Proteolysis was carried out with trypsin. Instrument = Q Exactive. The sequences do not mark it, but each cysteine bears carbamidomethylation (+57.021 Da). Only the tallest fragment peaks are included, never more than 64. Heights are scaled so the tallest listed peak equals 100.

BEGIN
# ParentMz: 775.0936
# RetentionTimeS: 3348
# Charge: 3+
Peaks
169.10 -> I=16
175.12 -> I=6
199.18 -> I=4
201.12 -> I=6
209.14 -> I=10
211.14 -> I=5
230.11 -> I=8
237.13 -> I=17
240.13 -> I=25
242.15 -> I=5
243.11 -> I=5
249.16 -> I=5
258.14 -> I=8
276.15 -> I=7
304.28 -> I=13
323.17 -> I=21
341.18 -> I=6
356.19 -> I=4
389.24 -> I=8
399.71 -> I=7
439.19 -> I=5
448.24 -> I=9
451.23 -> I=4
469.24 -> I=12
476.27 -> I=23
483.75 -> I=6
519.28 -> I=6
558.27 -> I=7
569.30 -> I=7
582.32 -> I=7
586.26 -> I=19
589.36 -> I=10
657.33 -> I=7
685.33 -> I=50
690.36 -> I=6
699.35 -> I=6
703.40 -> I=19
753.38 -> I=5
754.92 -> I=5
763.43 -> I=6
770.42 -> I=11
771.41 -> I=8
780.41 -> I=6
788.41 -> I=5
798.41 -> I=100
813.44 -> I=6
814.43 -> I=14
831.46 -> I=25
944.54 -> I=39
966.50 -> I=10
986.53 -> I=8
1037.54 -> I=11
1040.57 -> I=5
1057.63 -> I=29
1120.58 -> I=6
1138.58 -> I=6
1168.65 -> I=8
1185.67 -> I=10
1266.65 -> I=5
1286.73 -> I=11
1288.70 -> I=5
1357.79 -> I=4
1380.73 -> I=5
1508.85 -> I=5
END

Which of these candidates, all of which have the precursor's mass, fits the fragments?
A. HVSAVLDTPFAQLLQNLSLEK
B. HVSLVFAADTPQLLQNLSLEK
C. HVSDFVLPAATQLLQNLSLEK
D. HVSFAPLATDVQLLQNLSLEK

(C)
Series b and y, matched ions: 13 for A, 13 for B, 26 for C and 13 for D.

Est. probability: 0.99
Fragment annotation: 276.15 [y2] | 389.24 [y3] | 476.27 [y4] | 589.36 [y5] | 703.40 [y6] | 831.46 [y7] | 944.54 [y8] | 1057.63 [y9] | 1185.67 [y10] | 1286.73 [y11] | 1357.79 [y12] | 763.43 [y14(2+)] | 237.13 [b2] | 439.19 [b4] | 586.26 [b5] | 685.33 [b6] | 798.41 [b7] | 399.71 [b7(2+)] | 448.24 [b8(2+)] | 966.50 [b9] | 483.75 [b9(2+)] | 1037.54 [b10] | 519.28 [b10(2+)] | 1138.58 [b11] | 1266.65 [b12] | 690.36 [b13(2+)] | 258.14 [y2-H2O] | 813.44 [y7-H2O] | 814.43 [y7-NH3] | 1168.65 [y10-NH3] | 1508.85 [y14-NH3] | 754.92 [y14-NH3(2+)] | 780.41 [b7-H2O] | 1120.58 [b11-H2O] | 209.14 [a2] | 558.27 [a5] | 657.33 [a6] | 770.42 [a7] | 169.10 [PA internal] | 201.12 [LS internal] | 211.14 [LP internal] | 230.11 [TQ internal] | 240.13 [PAA internal] | 242.15 [QL internal] | 243.11 [QN internal] | 341.18 [PAAT internal] | 356.19 [LQN internal] | 469.24 [PAATQ internal] | 582.32 [PAATQL internal]